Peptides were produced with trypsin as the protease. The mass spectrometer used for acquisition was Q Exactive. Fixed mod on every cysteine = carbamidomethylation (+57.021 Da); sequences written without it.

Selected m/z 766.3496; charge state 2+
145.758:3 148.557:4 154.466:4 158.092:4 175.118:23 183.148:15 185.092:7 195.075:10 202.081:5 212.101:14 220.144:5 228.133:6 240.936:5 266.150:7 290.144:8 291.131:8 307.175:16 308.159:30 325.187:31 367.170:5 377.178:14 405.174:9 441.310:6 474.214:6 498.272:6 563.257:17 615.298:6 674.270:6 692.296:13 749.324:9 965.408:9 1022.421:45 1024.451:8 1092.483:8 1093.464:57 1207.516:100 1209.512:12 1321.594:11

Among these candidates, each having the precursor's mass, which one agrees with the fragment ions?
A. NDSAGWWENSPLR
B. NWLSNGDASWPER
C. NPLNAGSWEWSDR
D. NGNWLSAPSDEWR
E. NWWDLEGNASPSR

NPLNAGSWEWSDR, labeled C. Matched fragment ions of the b and y series: 1 for A, 2 for B, 11 for C, 3 for D and 1 for E.

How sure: secure
Peak identities: y1-17 158.092; y1 175.118; b2-17 195.075; b2 212.101; LN internal 228.133; y2 290.144; b3-18 307.175; b3-17 308.159; b3 325.187; y3 377.178; y4 563.257; y5 692.296; y7 965.408; y8 1022.421; y9 1093.464; y10 1207.516